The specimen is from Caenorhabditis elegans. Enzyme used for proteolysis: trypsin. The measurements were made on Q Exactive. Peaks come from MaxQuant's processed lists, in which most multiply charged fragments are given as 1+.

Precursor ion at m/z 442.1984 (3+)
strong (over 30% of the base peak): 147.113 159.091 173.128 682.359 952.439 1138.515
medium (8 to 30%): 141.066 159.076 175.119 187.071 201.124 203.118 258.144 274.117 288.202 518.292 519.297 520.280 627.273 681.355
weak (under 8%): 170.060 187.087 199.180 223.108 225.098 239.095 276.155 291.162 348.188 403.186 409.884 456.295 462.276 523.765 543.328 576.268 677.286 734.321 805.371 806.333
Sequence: ADWFERDEEK
How sure: high
Elemental formula: C58H81N15O21
Monoisotopic mass: 1323.5731 Da
Error: +0.2 ppm
Intensity explained: 38%
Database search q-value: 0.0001
Taxon: Caenorhabditis elegans
Observed mass: 1323.573 Da
Assigned peaks: 952.44 [y7], 1138.52 [y8], 159.09 [immonium W], 147.11 [y1], 159.08 [a2], 258.14 [y2-18], 187.07 [b2], 627.27 [y9^2], 276.16 [y2], 805.37 [b6], 403.19 [b6^2]